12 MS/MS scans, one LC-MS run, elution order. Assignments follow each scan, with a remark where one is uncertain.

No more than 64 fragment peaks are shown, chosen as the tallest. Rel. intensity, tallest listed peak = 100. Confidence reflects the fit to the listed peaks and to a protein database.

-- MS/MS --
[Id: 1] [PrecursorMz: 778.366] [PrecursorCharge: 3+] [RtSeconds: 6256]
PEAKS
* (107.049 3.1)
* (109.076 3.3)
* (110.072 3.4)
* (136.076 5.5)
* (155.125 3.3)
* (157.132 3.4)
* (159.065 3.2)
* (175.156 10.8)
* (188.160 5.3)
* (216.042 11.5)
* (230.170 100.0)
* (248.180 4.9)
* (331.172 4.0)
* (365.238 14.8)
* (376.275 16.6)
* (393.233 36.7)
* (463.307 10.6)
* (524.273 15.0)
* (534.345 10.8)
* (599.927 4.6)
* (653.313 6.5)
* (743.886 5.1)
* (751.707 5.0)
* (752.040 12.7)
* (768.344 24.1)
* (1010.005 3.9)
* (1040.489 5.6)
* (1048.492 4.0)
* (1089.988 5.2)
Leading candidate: (tmt)-YMEDSTY(ph)Y(ph)K(tmt)ASK(tmt)
Probability: 55%
Could also be: (tmt)-YMEDS(ph)TY(ph)YK(tmt)ASK(tmt) - 10%; (tmt)-YMEDS(ph)TYY(ph)K(tmt)ASK(tmt) - 10%; (tmt)-YMEDST(ph)Y(ph)YK(tmt)ASK(tmt) - 10%
The fragments leave the site open.
Precursor neutral mass: 2332.076 Da
What each peak is, assuming the first: 230.170 = tag ion; 393.233 = b1; 768.344 = b4; 376.275 = y1; 524.273 = b2; 365.238 = a1; 216.042 = imm Y(ph); 534.345 = y3; 463.307 = y2; 653.313 = b3; 136.076 = imm Y

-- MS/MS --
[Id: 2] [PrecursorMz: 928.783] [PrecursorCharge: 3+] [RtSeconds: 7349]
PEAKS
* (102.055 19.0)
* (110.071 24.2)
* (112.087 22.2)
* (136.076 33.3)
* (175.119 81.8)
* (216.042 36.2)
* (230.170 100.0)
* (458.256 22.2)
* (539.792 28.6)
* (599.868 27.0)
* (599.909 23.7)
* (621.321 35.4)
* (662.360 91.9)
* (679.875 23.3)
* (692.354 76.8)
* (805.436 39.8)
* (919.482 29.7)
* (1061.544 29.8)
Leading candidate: (tmt)-NNYALNTAATY(ph)AEPYRPVQYR
Probability: 80%
Precursor neutral mass: 2783.327 Da
What each peak is: 230.170 = tag ion; 662.360 = y5; 175.119 = y1; 692.354 = b4; 805.436 = b5; 216.042 = imm Y(ph); 621.321 = b3; 136.076 = imm Y; 1061.544 = y8-NH3; 919.482 = b6; 539.792 = y8^2+; 112.087 = imm R-NH3; 458.256 = b2; 102.055 = imm E

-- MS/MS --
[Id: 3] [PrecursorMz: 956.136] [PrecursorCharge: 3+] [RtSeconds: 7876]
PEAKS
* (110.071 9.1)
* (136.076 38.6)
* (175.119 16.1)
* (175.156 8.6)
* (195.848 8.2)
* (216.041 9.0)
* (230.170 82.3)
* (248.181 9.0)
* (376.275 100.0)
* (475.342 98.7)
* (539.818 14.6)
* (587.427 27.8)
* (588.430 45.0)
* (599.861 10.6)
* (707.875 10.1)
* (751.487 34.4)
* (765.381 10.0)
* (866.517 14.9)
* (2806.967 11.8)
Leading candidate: (tmt)-K(tmt)VYNDGY(ph)DDDNYDYIVK(tmt)
Probability: 50%
Could also be: (tmt)-K(tmt)VYNDGYDDDNY(ph)DYIVK(tmt) - 40%
The fragments leave the site open.
Precursor neutral mass: 2865.386 Da
What each peak is, assuming the first: 376.275 = y1; 475.342 = y2; 230.170 = tag ion; 588.430 = y3; 136.076 = imm Y; 751.487 = y4; 587.427 = b1; 866.517 = y5; 539.818 = b5^2+; 216.041 = imm Y(ph)

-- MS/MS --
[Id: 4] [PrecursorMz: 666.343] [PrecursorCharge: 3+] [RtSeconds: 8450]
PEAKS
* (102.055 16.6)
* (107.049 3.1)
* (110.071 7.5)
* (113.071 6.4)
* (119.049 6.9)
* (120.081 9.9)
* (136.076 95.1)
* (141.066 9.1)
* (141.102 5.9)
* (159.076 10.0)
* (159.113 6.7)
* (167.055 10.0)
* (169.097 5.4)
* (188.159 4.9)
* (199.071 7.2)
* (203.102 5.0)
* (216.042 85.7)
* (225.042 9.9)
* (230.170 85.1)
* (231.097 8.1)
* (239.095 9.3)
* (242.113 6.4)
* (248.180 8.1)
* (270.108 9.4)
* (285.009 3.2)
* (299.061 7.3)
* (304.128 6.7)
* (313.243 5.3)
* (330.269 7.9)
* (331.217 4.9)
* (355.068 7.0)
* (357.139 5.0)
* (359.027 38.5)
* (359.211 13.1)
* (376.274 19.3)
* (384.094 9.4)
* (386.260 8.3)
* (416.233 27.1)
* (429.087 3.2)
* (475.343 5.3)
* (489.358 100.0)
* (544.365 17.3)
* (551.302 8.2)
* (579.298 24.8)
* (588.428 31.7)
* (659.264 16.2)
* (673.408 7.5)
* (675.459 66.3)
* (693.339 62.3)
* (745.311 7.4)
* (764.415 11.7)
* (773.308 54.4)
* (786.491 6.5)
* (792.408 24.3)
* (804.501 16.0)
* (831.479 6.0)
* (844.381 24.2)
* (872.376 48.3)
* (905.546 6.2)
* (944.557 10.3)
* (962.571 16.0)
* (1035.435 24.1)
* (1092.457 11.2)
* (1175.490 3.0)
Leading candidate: (tmt)-EGY(ph)NVYGTESVK(tmt)I
Probability: 55%
Could also be: (tmt)-EGYNVY(ph)GTESVK(tmt)I - 45%
The fragments leave the site open.
Precursor neutral mass: 1996.007 Da
What each peak is, assuming the first: 489.358 = y2; 136.076 = imm Y; 216.042 = imm Y(ph); 230.170 = tag ion; 675.459 = y4; 773.308 = b4; 872.376 = b5; 588.428 = y3; 416.233 = b2; 844.381 = a5; 1035.435 = b6; 544.365 = internal SVK(tmt); 102.055 = imm E; 659.264 = b3; 804.501 = y5; 962.571 = y7; 359.211 = b1; 1092.457 = b7; 944.557 = y7-H2O; 159.076 = internal GT; 141.066 = internal GT-H2O; 231.097 = internal TE; 673.408 = internal ESVK(tmt); 745.311 = a4; 786.491 = y5-H2O; 905.546 = y6; 203.102 = internal TE-CO; 331.217 = a1; 1175.490 = b8-H2O

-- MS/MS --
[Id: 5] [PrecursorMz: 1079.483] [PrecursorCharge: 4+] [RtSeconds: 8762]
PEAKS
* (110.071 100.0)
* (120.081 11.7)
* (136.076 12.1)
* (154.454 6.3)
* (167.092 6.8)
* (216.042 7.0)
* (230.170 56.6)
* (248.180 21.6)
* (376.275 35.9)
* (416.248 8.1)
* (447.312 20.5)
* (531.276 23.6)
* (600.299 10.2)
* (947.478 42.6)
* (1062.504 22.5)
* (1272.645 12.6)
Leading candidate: (tmt)-WDS(ph)YDNFSGHREDGMEEVVGHTQGPLDGSLY(ph)AK(tmt)
Probability: 65%
Could also be: (tmt)-WDSY(ph)DNFSGHREDGMEEVVGHTQGPLDGSLY(ph)AK(tmt) - 15%; (tmt)-WDSYDNFS(ph)GHREDGMEEVVGHTQGPLDGSLY(ph)AK(tmt) - 5%
The fragments leave the site open.
Precursor neutral mass: 4313.903 Da
What each peak is, assuming the first: 110.071 = imm H; 230.170 = tag ion; 947.478 = y6; 376.275 = y1; 531.276 = b2; 1062.504 = y7; 447.312 = y2; 1272.645 = y9; 136.076 = imm Y; 120.081 = imm F; 600.299 = b3-H3PO4; 416.248 = b1; 216.042 = imm Y(ph)

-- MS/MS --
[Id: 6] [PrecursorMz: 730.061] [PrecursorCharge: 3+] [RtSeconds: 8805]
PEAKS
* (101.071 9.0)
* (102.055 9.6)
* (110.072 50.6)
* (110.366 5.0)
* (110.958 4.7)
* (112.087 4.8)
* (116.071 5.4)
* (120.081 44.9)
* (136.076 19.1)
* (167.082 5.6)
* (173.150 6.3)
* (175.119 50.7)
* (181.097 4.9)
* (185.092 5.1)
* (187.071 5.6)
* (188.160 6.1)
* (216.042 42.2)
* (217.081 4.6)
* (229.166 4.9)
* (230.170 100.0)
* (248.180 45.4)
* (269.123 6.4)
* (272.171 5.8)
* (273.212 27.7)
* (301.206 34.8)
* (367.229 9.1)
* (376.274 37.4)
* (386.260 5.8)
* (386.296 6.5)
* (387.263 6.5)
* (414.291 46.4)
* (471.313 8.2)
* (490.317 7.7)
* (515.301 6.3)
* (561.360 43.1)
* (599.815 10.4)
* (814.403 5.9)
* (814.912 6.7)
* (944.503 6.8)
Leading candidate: (tmt)-ALFPGNDY(ph)IDQLK(tmt)R
Probability: 90%
Chemical formula: C91[13C]8H157N22[15N]2O29P
Calculated mass: 2187.1495 Da
Precursor neutral mass: 2187.161 Da
Order not shown by the fragments: P4-D7, Y8-D10, Q11-K13
What each peak is: 230.170 = tag ion; 175.119 = y1; 414.291 = b2; 120.081 = imm F; 561.360 = b3; 216.042 = imm Y(ph); 301.206 = b1; 273.212 = a1; 136.076 = imm Y; 101.071 = imm Q; 944.503 = b7; 386.296 = a2; 387.263 = y4^2+; 269.123 = internal PGN; 814.403 = y11^2+; 112.087 = imm R-NH3

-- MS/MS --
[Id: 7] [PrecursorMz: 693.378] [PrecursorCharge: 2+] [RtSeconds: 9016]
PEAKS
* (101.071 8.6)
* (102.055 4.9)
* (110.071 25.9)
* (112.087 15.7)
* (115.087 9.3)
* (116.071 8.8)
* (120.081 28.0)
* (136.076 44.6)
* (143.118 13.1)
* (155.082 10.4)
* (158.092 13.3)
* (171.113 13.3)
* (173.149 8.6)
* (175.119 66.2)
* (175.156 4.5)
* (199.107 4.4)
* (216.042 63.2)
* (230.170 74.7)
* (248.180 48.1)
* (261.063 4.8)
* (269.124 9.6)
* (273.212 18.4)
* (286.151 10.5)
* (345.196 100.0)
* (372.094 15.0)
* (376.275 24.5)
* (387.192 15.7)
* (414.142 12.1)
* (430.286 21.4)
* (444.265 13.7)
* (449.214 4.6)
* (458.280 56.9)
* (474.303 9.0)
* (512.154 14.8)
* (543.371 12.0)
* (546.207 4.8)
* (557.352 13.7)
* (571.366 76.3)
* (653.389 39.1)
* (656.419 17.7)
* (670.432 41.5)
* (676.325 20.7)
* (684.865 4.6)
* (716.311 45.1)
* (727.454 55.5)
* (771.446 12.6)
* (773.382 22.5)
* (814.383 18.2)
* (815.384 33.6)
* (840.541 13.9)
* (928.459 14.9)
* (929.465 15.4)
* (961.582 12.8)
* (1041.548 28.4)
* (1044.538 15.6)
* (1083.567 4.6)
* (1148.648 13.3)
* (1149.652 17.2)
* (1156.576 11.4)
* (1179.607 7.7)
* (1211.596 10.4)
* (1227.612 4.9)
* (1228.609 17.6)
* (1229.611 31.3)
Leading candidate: (tmt)-DLLVGIY(ph)QR
Probability: 99%
Chemical formula: C57[13C]4H102N14[15N]O19P
Calculated mass: 1384.7319 Da
Precursor neutral mass: 1384.741 Da
Order not shown by the fragments: none
What each peak is: 345.196 = b1; 571.366 = b3; 230.170 = tag ion; 175.119 = y1; 216.042 = imm Y(ph); 458.280 = b2; 727.454 = b5; 716.311 = y5; 136.076 = imm Y; 670.432 = b4; 815.384 = y6; 1041.548 = y8; 430.286 = a2; 112.087 = imm R-NH3; 929.465 = y7 13C; 372.094 = internal Y(ph)Q; 928.459 = y7; 840.541 = b6; 171.113 = internal GI; 158.092 = y1-NH3; 143.118 = internal GI-CO; 414.142 = internal GIY(ph); 543.371 = a3; 286.151 = y2-NH3; 101.071 = imm Q; 546.207 = y3; 684.865 = precursor-NH3^2+; 1083.567 = b7

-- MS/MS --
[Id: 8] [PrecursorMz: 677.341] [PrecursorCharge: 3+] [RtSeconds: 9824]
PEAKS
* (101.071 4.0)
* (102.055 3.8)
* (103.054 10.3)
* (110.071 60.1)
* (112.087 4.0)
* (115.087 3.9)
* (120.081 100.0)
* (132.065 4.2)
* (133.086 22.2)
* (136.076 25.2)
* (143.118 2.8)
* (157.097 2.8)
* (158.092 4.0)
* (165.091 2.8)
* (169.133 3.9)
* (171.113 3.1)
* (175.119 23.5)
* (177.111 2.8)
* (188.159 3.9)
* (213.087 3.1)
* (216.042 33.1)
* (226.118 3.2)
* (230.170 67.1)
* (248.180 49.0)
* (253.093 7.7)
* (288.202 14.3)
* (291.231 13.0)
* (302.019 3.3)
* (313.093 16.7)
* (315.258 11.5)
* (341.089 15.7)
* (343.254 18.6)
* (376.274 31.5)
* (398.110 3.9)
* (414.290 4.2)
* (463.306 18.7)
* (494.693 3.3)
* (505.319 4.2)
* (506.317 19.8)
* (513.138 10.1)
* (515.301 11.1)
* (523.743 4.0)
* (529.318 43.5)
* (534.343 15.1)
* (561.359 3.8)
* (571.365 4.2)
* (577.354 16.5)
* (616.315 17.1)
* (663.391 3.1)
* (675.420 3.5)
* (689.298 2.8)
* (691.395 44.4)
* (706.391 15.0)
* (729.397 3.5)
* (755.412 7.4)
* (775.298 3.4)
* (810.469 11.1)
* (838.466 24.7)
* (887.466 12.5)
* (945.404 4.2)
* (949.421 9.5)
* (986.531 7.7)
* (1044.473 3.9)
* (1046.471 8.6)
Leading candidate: (tmt)-SSPDLTGVVAVY(ph)EDLR
Probability: 90%
Chemical formula: C83[13C]4H142N20[15N]O32P
Calculated mass: 2028.9972 Da
Precursor neutral mass: 2029.001 Da
Order not shown by the fragments: S1-D4, T6-G7, A10-V11, Y12-D14
What each peak is: 230.170 = tag ion; 216.042 = imm Y(ph); 136.076 = imm Y; 175.119 = y1; 616.315 = b4; 288.202 = y2; 887.466 = b7; 986.531 = b8; 945.404 = y7; 158.092 = y1-NH3; 112.087 = imm R-NH3; 1044.473 = y8; 102.055 = imm E; 729.397 = b5; 775.298 = y5

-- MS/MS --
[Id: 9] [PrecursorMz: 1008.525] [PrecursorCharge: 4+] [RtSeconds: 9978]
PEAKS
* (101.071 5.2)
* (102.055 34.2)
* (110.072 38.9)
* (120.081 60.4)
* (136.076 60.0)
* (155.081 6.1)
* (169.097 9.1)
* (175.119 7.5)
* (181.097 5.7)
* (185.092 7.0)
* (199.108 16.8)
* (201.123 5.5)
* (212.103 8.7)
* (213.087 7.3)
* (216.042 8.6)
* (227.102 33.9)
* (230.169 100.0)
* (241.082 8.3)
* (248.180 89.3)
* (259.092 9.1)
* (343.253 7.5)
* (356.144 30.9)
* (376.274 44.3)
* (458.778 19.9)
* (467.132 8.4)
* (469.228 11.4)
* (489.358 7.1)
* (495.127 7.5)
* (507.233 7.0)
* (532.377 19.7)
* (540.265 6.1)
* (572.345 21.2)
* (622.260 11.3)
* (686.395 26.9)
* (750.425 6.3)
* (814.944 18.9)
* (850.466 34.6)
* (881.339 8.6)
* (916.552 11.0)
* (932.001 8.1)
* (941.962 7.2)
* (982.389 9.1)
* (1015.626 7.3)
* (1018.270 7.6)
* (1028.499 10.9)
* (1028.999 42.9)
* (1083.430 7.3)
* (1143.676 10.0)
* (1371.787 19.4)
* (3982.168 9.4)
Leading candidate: (tmt)-K(tmt)DVDVQIDQEAYLPEEIAGGVEIY(ph)NGDRK(tmt)
Probability: 90%
Chemical formula: C166[13C]12H284N40[15N]3O60P
Calculated mass: 4030.0545 Da
Precursor neutral mass: 4030.071 Da
Order not shown by the fragments: K1-D4, I7-D8, P14-D27
What each peak is: 230.169 = tag ion; 136.076 = imm Y; 376.274 = y1; 850.466 = b11^2+; 102.055 = imm E; 356.144 = internal PEE; 686.395 = b8^2+; 572.345 = b6^2+; 458.778 = b4^2+; 532.377 = y2; 1371.787 = b8; 814.944 = b10^2+; 469.228 = internal LPEE; 916.552 = b4; 1028.499 = y16^2+; 1143.676 = b6; 216.042 = imm Y(ph); 932.001 = b12^2+; 1015.626 = b5; 750.425 = b9^2+; 540.265 = internal PEEIA; 101.071 = imm Q

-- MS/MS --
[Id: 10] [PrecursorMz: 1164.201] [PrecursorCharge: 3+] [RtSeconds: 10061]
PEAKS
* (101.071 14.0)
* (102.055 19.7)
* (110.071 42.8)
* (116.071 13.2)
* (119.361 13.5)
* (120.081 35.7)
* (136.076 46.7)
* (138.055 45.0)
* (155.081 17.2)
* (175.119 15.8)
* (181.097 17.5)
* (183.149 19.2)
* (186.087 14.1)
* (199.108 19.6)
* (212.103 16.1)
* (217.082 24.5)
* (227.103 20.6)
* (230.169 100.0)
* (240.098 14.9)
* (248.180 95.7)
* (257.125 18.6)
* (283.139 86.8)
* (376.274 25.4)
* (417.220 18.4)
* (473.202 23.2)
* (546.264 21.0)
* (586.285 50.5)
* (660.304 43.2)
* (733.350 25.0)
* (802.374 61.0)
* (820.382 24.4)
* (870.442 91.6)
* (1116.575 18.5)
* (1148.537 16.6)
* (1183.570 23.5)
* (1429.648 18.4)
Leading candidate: (tmt)-Y(ph)IFSPGGLSES(ph)PGQLEQQPESPLNENQR
Probability: 35%
Could also be: (tmt)-Y(ph)IFS(ph)PGGLSESPGQLEQQPESPLNENQR - 25%; (tmt)-Y(ph)IFSPGGLS(ph)ESPGQLEQQPESPLNENQR - 25%
The fragments leave the site open.
Precursor neutral mass: 3489.581 Da
What each peak is, assuming the first: 230.169 = tag ion; 870.442 = y7; 283.139 = internal PGQ; 802.374 = b4-H2O; 586.285 = b2; 136.076 = imm Y; 660.304 = y5; 120.081 = imm F; 733.350 = b3; 217.082 = internal SE; 820.382 = b4; 1183.570 = y10; 473.202 = b1; 546.264 = y4; 227.103 = internal PE; 102.055 = imm E; 199.108 = internal PE-CO; 257.125 = internal QQ; 417.220 = y3; 1429.648 = b11-H3PO4; 155.081 = internal PG; 212.103 = internal PGG; 175.119 = y1; 186.087 = internal GQ; 101.071 = imm Q

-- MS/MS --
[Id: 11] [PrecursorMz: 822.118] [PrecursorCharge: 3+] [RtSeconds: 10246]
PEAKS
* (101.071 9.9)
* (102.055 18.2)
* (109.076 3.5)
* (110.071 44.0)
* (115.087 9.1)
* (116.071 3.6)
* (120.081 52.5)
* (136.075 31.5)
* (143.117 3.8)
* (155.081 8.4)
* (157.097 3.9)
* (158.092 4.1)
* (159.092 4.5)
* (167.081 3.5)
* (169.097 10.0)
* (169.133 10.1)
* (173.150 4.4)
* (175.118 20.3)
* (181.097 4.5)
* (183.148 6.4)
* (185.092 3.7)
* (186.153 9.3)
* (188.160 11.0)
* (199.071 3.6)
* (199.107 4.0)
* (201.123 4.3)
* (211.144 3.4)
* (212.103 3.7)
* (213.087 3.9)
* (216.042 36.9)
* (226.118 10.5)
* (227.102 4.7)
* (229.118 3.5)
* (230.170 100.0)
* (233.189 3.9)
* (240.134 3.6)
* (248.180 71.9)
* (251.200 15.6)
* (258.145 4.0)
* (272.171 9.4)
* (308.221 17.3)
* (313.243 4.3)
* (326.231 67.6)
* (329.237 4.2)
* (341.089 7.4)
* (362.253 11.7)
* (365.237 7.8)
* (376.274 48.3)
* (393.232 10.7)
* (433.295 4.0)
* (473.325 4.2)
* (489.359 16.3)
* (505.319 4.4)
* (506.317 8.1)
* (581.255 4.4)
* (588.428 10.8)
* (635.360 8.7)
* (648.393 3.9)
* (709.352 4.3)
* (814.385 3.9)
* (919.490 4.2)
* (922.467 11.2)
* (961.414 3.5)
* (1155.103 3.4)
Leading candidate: (tmt)-YLETADY(ph)AIREEIVLK(tmt)
Probability: 90%
Chemical formula: C104[13C]8H181N22[15N]2O35P
Calculated mass: 2463.3068 Da
Precursor neutral mass: 2463.332 Da
Order not shown by the fragments: T4-D6, Y7-I13
What each peak is: 230.170 = tag ion; 376.274 = y1; 216.042 = imm Y(ph); 136.075 = imm Y; 102.055 = imm E; 489.359 = y2; 922.467 = b6; 588.428 = y3; 393.232 = b1; 635.360 = b3; 506.317 = b2; 365.237 = a1

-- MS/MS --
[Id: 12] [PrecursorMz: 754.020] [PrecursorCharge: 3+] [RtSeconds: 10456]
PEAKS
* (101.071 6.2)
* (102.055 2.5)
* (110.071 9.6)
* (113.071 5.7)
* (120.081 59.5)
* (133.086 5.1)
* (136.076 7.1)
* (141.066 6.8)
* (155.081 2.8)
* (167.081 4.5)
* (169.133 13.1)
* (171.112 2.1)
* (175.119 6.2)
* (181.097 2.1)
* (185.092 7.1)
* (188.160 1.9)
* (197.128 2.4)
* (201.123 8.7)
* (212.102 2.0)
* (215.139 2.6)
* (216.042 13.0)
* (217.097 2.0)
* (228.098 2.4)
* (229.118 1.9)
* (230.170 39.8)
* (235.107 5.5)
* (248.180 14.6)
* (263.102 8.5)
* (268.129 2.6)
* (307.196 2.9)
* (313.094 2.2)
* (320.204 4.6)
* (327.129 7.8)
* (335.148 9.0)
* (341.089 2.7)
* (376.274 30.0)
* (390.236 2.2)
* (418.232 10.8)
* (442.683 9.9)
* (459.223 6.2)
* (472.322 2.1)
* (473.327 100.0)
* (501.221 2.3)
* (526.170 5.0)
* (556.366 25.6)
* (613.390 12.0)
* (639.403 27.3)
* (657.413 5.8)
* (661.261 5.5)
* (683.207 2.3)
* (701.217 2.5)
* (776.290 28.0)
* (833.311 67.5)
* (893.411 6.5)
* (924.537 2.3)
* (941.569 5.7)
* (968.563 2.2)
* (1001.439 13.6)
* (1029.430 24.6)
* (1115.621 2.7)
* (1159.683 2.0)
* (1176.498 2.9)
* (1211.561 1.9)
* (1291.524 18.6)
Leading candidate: (tmt)-GMY(ph)DGPVFDLTTT(ph)PK(tmt)
Probability: 95%
Chemical formula: C90[13C]8H154N18[15N]2O34P2S
Calculated mass: 2259.0341 Da
Precursor neutral mass: 2259.038 Da
Order not shown by the fragments: G1-M2, P6-V7, L10-T13
What each peak is: 473.327 = y2; 833.311 = b5; 120.081 = imm F; 230.170 = tag ion; 376.274 = y1; 776.290 = b4; 556.366 = y3-H3PO4; 1029.430 = b7; 1291.524 = b9; 1001.439 = a7; 169.133 = internal PV-CO; 216.042 = imm Y(ph); 418.232 = b2; 201.123 = internal DL-CO; 263.102 = internal FD; 136.076 = imm Y; 459.223 = internal PVFD; 657.413 = y4-H3PO4; 661.261 = b3; 235.107 = internal FD-CO; 1176.498 = b8; 155.081 = internal GP; 215.139 = internal LT; 197.128 = internal PV; 390.236 = a2; 229.118 = internal DL

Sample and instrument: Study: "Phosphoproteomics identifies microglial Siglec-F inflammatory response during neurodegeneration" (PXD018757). The sample was obtained from Mus musculus. Experimental condition: method: TMT labelled, phosphopeptide enrichment, LC-MS/MS; extract: phosphotyrosine enrichment. The sample was digested using trypsin. Fragmentation used: HCD.